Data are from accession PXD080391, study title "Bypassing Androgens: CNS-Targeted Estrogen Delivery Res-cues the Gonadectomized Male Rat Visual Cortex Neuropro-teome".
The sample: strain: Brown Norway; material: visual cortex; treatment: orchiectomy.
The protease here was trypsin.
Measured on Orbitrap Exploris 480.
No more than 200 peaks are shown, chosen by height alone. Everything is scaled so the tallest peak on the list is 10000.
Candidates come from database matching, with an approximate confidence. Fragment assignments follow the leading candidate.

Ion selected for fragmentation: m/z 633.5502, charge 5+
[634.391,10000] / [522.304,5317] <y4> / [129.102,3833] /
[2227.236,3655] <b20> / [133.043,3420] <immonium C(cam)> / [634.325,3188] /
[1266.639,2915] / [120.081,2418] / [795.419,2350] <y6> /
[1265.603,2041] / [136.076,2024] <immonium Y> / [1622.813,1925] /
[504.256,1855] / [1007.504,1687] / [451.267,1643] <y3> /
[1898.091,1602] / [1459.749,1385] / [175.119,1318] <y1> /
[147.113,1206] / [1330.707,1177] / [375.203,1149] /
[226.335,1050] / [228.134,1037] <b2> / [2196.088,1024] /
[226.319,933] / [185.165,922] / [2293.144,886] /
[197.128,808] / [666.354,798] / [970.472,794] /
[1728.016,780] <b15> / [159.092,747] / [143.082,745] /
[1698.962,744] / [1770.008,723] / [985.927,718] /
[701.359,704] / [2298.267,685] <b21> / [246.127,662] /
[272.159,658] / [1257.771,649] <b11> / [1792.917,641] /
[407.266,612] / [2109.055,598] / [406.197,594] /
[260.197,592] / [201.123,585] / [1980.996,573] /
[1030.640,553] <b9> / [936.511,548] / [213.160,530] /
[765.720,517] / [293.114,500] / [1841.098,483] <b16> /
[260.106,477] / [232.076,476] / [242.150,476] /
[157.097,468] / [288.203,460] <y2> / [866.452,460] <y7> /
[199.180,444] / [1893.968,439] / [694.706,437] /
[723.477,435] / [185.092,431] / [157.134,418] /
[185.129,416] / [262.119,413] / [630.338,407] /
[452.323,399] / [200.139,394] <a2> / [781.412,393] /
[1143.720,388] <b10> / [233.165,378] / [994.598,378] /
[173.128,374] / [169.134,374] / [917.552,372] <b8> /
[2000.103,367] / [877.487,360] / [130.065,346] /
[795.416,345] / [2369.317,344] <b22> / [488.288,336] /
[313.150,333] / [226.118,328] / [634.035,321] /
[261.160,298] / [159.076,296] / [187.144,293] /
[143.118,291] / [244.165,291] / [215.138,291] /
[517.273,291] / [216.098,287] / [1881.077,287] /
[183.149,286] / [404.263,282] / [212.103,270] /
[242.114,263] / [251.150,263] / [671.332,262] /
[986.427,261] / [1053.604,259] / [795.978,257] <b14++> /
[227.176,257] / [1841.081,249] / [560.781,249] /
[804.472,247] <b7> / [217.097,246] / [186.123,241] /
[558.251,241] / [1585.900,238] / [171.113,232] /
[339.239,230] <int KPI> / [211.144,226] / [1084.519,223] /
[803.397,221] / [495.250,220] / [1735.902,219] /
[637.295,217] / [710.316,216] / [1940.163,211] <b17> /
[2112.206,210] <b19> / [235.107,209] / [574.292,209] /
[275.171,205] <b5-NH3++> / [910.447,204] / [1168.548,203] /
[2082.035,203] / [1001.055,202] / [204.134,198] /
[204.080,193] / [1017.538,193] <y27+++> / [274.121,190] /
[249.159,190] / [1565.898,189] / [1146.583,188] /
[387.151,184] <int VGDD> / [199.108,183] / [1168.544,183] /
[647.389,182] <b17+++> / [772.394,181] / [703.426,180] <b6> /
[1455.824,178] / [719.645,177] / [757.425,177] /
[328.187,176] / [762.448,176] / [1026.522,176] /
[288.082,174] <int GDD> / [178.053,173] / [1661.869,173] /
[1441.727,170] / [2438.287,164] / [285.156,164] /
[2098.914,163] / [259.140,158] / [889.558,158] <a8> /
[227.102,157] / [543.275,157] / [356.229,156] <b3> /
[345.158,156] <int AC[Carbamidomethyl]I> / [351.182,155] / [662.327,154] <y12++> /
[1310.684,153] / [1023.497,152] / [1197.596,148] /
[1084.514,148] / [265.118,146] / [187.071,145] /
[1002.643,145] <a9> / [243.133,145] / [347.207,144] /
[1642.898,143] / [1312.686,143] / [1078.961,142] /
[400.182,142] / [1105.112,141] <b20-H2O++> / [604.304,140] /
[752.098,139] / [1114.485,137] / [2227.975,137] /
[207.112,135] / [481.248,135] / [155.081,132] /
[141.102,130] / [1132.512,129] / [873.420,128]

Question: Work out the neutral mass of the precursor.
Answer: The m/z less the proton mass (1.00728), all multiplied by 5, is 3162.715 Da.

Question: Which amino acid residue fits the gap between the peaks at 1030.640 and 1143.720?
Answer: Between the peaks lies a gap of 113.080, matching leucine or isoleucine (L/I), for which the residue mass is 113.084.

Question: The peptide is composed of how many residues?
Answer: 28 residues in total.

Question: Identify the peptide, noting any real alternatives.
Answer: INKPIHTIILNPHVHLVGDDAAC[Carbamidomethyl]IAYIR (high, 99%)
Another precursor seems to contribute: AAVPSGASTGIYEALELRDNDKTR (4+), giving 143.082 [b2]; 242.150 [b3]; 404.263 [y3]; 1146.583 [y9]; 1330.707 [y11]; 1459.749 [y12]; 1622.813 [y13]; 1735.902 [y14]; 1792.917 [y15]; 1893.968 [y16]; 1980.996 [y17]; 2109.055 [y19]; 2196.088 [y20]; 2293.144 [y21]